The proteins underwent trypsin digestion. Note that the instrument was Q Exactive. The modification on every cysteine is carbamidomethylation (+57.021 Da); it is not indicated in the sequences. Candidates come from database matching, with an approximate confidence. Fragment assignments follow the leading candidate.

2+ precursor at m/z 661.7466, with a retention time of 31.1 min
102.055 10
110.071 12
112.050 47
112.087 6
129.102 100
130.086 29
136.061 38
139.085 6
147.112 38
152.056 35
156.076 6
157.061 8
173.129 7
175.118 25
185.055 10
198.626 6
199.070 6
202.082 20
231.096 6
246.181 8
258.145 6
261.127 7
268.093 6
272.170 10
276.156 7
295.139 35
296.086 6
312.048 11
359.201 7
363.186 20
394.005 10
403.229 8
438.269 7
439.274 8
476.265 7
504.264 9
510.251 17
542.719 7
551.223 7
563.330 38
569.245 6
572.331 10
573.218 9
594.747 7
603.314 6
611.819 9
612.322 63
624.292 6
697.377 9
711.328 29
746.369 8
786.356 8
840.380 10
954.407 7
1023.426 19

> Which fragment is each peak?
147.112: y1 | 276.156: y2 | 363.186: y3 | 510.251: y4 | 624.292: y5 | 711.328: y6 | 840.380: y7 | 954.407: y8 | 202.082: b2 | 129.102: y1-H2O | 130.086: y1-NH3 | 258.145: y2-H2O | 1023.426: y9-H3PO4 | 569.245: y10-H3PO4^2 | 185.055: b2-NH3 | 102.055: E immonium

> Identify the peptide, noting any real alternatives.
SNS(ph)NESNFSEK
Chance of being right: 0.99

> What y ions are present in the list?
y1, y2, y3, y4, y5, y6, y7 and y8.

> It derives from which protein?
B-cell lymphoma/leukemia 10 (BCL10, F6TY58, Macaca mulatta), residues 136 to 146.